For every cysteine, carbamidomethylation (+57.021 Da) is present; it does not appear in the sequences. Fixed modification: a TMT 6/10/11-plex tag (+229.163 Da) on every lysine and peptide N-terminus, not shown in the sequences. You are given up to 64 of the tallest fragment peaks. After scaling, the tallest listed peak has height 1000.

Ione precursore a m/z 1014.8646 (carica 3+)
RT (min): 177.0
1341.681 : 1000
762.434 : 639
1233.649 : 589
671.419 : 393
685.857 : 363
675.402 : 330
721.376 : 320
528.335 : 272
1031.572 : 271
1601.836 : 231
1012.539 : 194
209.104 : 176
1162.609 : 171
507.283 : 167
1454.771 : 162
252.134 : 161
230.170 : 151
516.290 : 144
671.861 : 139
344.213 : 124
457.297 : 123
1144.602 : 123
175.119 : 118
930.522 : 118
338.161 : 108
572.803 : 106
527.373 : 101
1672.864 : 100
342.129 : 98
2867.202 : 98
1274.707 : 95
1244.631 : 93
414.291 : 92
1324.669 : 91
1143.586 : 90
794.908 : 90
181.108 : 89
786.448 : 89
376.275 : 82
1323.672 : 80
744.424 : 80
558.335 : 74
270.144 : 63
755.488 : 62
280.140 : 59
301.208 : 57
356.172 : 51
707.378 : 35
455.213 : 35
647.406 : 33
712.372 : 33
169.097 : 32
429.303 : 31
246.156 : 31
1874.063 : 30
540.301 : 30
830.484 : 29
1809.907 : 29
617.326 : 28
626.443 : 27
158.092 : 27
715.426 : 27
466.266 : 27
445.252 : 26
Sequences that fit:
  NLAFSPATMAHAFLPTMPEDLLAQAR 99%
Theoretical neutral mass: 3041.5670 Da
Precursor mass error: +1.6 ppm
Share of listed intensity explained: 83%
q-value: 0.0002
Protein: E3 ubiquitin-protein ligase RNF213 (RNF213, Q63HN8)
Location: 4467-4492
Taxon: Homo sapiens
Order not shown by the fragments: P6-A7, P18-E19, A23-Q24
Identified fragments: [(175.119, "y1"), (246.156, "y2"), (445.252, "y4"), (558.335, "y5"), (671.419, "y6"), (786.448, "y7"), (1012.539, "y9"), (1143.586, "y10"), (1244.631, "y11"), (1341.681, "y12"), (1454.771, "y13"), (1601.836, "y14"), (1672.864, "y15"), (344.213, "b1"), (457.297, "b2"), (528.335, "b3"), (675.402, "b4"), (762.434, "b5"), (930.522, "b7"), (1031.572, "b8"), (1162.609, "b9"), (1233.649, "b10"), (685.857, "b11(2+)"), (721.376, "b12(2+)"), (794.908, "b13(2+)"), (158.092, "y1-NH3"), (1323.672, "y12-H2O"), (744.424, "b5-H2O"), (1144.602, "b9-H2O"), (712.372, "b12-H2O(2+)"), (429.303, "a2"), (647.406, "a4"), (169.097, "PA internal"), (181.108, "AH-CO internal"), (209.104, "AH internal"), (252.134, "PAT-H2O internal"), (270.144, "PAT internal"), (280.140, "AHA internal"), (342.129, "PED internal"), (356.172, "HAF internal"), (455.213, "PEDL internal"), (230.170, "tag ion"), (1324.669, "y12-H2O 13C")]

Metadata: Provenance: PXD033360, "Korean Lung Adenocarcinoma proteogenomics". The sample under study is from Homo sapiens. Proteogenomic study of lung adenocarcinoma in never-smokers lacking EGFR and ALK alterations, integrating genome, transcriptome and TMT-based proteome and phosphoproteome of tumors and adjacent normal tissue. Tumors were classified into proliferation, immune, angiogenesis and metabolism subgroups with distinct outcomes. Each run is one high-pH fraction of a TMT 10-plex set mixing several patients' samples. Sample details: material: lung tissue; clinical group: never-smoker lung adenocarcinoma without EGFR or ALK alteration; extract: tryptic peptides, high-pH reversed-phase fraction, global proteome; fraction: 21. The proteins were cleaved with trypsin. Instrument used: Q Exactive. Fragmentation used: HCD.